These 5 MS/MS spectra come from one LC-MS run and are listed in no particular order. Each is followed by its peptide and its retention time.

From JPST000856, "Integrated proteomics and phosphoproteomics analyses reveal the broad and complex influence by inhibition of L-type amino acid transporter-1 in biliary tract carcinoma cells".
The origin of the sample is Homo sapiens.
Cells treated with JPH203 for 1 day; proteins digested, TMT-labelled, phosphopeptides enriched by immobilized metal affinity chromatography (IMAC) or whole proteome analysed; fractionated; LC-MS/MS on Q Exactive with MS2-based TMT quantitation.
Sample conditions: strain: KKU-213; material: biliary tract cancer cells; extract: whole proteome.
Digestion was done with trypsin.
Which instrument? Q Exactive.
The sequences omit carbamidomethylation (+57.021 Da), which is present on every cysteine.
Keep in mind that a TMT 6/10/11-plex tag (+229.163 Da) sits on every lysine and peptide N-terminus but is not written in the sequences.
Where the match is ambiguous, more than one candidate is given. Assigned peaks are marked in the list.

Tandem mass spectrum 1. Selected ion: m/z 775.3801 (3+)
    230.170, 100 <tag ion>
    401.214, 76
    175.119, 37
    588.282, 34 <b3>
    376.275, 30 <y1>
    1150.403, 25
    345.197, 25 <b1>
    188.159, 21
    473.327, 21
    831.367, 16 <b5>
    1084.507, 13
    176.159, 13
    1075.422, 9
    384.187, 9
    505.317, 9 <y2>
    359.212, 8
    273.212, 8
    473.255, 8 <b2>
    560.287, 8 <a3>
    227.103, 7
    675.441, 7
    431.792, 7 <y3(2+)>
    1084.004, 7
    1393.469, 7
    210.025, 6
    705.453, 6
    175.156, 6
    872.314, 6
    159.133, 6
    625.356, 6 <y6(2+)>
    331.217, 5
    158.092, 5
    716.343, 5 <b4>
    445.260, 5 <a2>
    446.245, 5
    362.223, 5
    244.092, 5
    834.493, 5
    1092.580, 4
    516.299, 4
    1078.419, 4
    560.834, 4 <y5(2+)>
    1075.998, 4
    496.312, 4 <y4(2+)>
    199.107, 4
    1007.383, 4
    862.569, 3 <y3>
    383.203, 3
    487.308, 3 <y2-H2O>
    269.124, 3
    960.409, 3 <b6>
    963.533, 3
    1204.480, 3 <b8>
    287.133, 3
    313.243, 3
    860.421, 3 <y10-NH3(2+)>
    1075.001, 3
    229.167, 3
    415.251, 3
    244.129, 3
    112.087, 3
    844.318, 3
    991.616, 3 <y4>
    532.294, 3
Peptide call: DQDQDEDEEEKEK
Probability: 0.99
Other contenders: none
tR = 54.2 min

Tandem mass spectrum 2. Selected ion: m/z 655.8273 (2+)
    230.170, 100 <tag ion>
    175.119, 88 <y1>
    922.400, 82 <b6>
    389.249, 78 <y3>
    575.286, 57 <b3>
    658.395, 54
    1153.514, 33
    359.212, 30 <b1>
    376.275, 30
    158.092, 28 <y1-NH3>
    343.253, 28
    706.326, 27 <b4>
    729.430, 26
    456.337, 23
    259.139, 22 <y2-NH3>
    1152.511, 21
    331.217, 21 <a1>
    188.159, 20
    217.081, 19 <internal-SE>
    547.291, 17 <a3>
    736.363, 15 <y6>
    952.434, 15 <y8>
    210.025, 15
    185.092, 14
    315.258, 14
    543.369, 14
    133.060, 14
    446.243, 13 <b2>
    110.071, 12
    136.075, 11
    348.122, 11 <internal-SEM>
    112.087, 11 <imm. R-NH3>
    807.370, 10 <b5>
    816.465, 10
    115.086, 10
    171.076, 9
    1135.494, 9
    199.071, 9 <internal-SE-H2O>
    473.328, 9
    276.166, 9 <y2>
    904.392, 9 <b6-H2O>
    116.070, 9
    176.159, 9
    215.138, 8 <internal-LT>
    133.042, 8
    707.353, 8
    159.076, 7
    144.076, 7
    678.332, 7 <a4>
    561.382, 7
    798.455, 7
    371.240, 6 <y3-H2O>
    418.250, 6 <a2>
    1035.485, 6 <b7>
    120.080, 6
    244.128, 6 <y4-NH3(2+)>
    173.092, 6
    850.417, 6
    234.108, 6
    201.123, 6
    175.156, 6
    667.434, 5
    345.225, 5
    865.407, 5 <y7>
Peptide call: ESEMTDLTR
Probability: 0.99
Other contenders: none
tR = 67.6 min

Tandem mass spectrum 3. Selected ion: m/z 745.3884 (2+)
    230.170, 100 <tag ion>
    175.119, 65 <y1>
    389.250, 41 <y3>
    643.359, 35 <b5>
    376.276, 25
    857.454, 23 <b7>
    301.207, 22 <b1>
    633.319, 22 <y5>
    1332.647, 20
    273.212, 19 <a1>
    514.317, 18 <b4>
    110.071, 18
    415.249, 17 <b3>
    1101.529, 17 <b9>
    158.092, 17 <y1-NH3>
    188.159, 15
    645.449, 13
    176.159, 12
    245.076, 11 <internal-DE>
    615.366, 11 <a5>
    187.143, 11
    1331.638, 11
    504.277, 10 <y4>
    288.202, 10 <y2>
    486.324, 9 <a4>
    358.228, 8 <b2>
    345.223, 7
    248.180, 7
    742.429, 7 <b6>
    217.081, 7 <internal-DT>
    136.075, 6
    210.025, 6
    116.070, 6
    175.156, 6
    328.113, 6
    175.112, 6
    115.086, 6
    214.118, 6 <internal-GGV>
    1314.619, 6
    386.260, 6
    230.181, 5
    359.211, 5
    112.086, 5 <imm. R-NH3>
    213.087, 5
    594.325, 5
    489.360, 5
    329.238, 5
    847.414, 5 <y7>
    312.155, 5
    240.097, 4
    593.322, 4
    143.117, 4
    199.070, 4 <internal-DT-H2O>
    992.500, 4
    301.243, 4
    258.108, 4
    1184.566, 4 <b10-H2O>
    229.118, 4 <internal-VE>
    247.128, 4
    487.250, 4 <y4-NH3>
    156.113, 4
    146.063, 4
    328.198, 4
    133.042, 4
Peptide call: AGGVEVDEDTIR
Probability: 0.99
Other contenders: none
tR = 70.7 min

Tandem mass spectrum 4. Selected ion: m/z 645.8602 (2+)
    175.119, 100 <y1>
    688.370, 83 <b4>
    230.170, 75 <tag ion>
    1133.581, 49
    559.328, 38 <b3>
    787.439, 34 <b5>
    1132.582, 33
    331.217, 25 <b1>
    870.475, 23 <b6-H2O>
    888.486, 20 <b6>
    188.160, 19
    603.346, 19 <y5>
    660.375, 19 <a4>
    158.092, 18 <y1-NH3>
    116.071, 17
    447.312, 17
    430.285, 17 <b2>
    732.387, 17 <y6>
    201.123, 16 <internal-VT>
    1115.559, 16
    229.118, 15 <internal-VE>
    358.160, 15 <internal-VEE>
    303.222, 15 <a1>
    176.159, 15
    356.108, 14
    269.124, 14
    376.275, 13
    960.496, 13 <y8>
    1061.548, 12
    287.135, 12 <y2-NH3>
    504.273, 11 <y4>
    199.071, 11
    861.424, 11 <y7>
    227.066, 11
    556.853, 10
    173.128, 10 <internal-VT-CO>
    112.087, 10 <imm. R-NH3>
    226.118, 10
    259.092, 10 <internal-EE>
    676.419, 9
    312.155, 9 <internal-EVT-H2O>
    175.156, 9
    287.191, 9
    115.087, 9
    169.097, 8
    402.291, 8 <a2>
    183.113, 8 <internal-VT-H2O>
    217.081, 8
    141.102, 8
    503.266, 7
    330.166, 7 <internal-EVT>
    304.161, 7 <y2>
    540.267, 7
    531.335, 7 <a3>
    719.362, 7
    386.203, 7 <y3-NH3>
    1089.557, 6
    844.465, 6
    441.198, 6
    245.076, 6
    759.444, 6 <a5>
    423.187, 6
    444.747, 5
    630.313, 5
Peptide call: TVEEVTVER
Probability: 0.99
Other contenders: none
tR = 63.2 min

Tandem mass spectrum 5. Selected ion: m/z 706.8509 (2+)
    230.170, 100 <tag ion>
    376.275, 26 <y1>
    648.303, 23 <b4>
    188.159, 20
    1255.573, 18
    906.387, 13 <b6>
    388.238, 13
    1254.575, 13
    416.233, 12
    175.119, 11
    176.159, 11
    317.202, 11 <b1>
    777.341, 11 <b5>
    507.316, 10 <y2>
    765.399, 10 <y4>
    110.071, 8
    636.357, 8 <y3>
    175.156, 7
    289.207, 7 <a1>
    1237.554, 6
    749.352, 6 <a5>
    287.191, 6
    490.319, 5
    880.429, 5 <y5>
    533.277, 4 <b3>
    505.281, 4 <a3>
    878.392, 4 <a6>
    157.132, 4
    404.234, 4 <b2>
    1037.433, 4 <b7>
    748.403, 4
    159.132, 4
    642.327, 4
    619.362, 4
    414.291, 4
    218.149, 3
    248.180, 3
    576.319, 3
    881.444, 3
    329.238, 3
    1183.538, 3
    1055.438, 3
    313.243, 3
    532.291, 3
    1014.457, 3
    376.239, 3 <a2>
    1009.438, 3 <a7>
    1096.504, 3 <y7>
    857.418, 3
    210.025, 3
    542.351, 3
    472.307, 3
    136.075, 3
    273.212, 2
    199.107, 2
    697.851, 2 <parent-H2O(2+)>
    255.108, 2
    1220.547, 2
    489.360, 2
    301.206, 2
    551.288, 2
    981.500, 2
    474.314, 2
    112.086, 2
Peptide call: SSEDEEMK
Probability: 0.99
Other contenders: none
tR = 52.1 min